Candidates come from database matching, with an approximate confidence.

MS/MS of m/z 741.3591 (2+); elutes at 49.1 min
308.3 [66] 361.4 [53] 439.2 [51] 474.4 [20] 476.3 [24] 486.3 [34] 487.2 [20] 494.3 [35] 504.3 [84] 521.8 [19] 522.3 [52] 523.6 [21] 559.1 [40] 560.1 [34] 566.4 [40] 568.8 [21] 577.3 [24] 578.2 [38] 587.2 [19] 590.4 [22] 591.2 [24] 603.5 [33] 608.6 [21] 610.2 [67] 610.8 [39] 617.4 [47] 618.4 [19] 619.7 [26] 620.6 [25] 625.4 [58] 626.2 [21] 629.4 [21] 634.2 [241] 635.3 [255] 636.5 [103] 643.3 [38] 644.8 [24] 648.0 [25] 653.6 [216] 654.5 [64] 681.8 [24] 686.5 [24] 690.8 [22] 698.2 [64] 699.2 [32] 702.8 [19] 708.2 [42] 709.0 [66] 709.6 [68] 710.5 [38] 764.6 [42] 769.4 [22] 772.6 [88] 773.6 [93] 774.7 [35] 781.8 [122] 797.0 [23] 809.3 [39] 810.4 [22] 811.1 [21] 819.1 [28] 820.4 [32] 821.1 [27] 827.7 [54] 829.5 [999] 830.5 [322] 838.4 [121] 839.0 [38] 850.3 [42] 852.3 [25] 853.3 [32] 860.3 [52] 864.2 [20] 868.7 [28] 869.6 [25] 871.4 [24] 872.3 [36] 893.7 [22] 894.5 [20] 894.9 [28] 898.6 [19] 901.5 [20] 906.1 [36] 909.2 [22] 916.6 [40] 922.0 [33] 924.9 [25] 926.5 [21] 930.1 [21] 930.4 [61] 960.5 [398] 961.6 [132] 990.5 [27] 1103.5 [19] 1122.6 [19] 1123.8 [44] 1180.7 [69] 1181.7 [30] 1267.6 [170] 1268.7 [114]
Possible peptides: {"TLSGYMPEEIWR": "99%"}
Monoisotopic mass: 1480.7021 Da
Precursor mass error: +1.1 ppm
Share of listed intensity explained: 54%
Backbone bonds with an ion: 7 of 11
Protein match: Protein CBFA2T3 (Cbfa2t3, O54972)
Protein positions: 454-465
Neutral mass: 1480.704 Da
Order not shown by the fragments: T1-L2, G4-Y5, P7-E8, W11-R12
Peak assignments:
- 361.4: y2
- 474.4: y3
- 494.3: a5
- 504.3: b5-H2O
- 522.3: b5
- 603.5: y4
- 634.2: y10++
- 635.3: b6-H2O
- 636.5: b6-H2O 13C
- 653.6: b6
- 654.5: b6 13C
- 829.5: y6
- 830.5: y6 13C
- 960.5: y7
- 961.6: y7 13C
- 990.5: b9-H2O
- 1180.7: y9
- 1181.7: y9 13C
- 1267.6: y10
- 1268.7: y10 13C

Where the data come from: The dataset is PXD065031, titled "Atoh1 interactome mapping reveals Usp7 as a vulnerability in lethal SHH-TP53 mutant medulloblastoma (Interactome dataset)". The specimen is from Mus musculus. Experimental condition: material: SHH medulloblastoma tumor; health: SHH medulloblastoma; extract: Flag/HA tandem affinity purification, on-bead trypsin digest. Proteins were digested with trypsin. Instrument and fragmentation method: LTQ Orbitrap Velos, CID. The fragment scans are low resolution (about ±0.5 m/z).